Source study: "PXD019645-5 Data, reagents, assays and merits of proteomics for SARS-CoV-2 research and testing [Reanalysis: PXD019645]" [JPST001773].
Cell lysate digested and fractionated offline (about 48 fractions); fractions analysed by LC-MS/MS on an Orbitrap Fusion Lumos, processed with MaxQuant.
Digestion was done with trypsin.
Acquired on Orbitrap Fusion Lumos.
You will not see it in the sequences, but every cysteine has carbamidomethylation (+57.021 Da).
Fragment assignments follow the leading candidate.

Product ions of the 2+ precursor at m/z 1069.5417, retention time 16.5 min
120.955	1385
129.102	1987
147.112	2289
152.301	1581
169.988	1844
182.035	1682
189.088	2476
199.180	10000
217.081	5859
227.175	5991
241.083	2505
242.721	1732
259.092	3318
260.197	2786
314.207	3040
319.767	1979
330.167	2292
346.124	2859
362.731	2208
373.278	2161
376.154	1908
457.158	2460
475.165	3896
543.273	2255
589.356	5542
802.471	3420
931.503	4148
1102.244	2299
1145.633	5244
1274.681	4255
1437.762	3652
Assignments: 129.102 y1-H2O | 147.112 y1 | 189.088 int SE-CO | 199.180 a2 | 217.081 int SE | 227.175 b2 | 241.083 int EE-H2O | 259.092 int EE | 260.197 y2 | 314.207 b3 | 330.167 int ISE | 346.124 int SEE | 373.278 y3 | 475.165 int SEEE | 589.356 y5 | 802.471 y7 | 931.503 y8 | 1145.633 y10 | 1274.681 y11 | 1437.762 y12
Likeliest peptide: LISEEEYETLENVTDLLK - near certain, 99%
Elemental formula: C94H152N20O36
Precursor mass error: +0.5 ppm
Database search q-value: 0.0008
Measured neutral mass: 2137.069 Da
Order not shown by the fragments: T9-L10, N12-V13, T14-D15